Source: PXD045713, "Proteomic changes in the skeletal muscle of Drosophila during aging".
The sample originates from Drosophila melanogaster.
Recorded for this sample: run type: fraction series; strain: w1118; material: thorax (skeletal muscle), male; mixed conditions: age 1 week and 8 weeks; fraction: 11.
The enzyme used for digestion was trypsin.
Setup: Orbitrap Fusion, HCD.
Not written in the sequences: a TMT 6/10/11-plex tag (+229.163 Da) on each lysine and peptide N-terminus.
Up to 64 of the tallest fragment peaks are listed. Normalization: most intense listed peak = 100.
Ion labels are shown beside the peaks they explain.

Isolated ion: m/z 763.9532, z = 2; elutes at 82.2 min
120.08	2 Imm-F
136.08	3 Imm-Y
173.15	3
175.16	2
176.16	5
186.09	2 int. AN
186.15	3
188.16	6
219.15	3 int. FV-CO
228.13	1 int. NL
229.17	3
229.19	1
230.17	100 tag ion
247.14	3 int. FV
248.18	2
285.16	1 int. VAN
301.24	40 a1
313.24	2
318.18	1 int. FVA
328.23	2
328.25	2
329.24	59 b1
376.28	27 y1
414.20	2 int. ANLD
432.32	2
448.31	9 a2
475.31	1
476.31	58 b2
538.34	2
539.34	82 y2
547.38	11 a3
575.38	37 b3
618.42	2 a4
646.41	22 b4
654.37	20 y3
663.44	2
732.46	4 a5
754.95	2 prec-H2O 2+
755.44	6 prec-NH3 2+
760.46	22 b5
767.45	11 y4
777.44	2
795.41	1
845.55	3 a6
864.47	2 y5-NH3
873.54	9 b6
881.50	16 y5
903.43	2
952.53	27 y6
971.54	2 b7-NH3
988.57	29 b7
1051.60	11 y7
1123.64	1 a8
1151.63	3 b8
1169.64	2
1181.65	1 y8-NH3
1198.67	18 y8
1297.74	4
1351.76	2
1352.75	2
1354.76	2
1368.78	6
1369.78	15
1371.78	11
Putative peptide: VFVANLDYK (0.99)
Chemical formula: C67[13C]8H117N13[15N]2O18
Matched intensity: 88%
Protein: FI21236p1 (rump, Q9VHC7)
Location: 234-242
Organism: Drosophila melanogaster
Precursor neutral mass: 1525.892 Da
Residues whose order the peaks leave open: none